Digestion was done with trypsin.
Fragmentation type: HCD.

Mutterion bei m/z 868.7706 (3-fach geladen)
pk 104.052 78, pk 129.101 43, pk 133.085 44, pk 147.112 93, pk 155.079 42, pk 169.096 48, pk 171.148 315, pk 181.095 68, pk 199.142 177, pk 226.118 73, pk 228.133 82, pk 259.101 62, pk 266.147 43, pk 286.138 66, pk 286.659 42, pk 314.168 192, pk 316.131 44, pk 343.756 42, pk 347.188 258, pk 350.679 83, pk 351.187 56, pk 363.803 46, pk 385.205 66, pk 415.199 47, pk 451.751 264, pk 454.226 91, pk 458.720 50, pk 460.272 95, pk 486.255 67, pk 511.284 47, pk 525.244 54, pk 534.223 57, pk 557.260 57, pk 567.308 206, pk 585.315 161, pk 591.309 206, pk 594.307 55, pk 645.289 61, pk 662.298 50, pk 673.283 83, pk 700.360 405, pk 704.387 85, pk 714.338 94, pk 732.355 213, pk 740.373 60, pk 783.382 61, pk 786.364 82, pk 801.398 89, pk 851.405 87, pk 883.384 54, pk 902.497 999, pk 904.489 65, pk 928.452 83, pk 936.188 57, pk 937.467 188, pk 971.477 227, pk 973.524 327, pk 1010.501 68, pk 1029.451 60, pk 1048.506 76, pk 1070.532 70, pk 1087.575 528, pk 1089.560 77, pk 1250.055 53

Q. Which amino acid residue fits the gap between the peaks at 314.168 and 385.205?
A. The residue mass of alanine (A) is 71.037, which matches the gap of 71.037.

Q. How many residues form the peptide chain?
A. Number of residues: 25.

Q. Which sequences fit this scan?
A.
* VVDASIM[Oxidation]PSMVSGNLNAPTIMIAEK (very strong, 98%)

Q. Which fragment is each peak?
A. 902.497 is y8; 1087.575 is y10; 973.524 is y9; 171.148 is a2; 451.751 is y8^2+; 347.188 is y3; 732.355 is b7; 567.308 is b6-H2O; 591.309 is y5; 314.168 is b3; 199.142 is b2; 585.315 is b6; 460.272 is y4; 714.338 is b7-H2O; 147.112 is y1; 454.226 is b5-H2O; 704.387 is y6; 928.452 is y18-NH3^2+; 228.133 is NL internal; 104.052 is imm(M); 1070.532 is y10-NH3; 1010.501 is y19^2+; 286.138 is VDA internal; 385.205 is b4; 259.101 is SGN internal; 1029.451 is b10-H2O; 169.096 is AP internal; 415.199 is PSMV internal; 316.131 is PSM internal; 129.101 is y1-H2O

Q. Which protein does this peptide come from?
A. Choline dehydrogenase, mitochondrial (CHDH, Q8NE62), residues 542 to 566.

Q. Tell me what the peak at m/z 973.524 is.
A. m/z 973.524 is assigned as y9, that is, the last 9 residues (APTIMIAEK), charge 1+.